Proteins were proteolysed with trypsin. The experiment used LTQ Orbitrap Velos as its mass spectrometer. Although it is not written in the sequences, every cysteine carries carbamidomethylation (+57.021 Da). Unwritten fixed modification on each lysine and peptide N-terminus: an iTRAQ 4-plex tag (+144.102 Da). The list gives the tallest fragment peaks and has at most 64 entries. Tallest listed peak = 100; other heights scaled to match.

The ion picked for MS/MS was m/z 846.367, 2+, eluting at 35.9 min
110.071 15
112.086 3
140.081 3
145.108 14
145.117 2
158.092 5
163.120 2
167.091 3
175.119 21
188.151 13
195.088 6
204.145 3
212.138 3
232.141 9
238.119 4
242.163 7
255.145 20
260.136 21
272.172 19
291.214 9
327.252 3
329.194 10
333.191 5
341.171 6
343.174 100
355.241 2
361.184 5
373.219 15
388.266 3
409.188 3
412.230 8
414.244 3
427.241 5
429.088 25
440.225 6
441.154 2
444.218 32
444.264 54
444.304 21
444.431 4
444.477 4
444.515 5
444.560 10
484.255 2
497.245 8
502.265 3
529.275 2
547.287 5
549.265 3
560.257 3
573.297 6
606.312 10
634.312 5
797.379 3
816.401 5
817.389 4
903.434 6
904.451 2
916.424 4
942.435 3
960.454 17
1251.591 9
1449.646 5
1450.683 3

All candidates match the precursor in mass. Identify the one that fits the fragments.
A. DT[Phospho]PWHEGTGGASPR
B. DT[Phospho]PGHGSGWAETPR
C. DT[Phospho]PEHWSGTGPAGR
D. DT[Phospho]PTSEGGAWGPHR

Choice B, DT[Phospho]PGHGSGWAETPR.

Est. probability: 99%
Peaks accounted for: 110.071 -> immonium H; 112.086 -> immonium R-NH3; 145.108 -> whole tag; 158.092 -> y1-NH3; 167.091 -> int. GH-CO; 175.119 -> y1; 195.088 -> int. GH; 232.141 -> a1; 255.145 -> y2-NH3; 260.136 -> b1; 272.172 -> y2; 343.174 -> b2-H3PO4; 373.219 -> y3; 440.225 -> b3-H3PO4; 441.154 -> b2; 484.255 -> y4-H2O; 497.245 -> b4-H3PO4; 502.265 -> y4; 549.265 -> y10(2+); 573.297 -> y5; 634.312 -> b5-H3PO4; 797.379 -> prec-H3PO4(2+); 816.401 -> y7; 903.434 -> y8; 904.451 -> y8+i; 942.435 -> y9-H2O; 960.454 -> y9; 1251.591 -> y12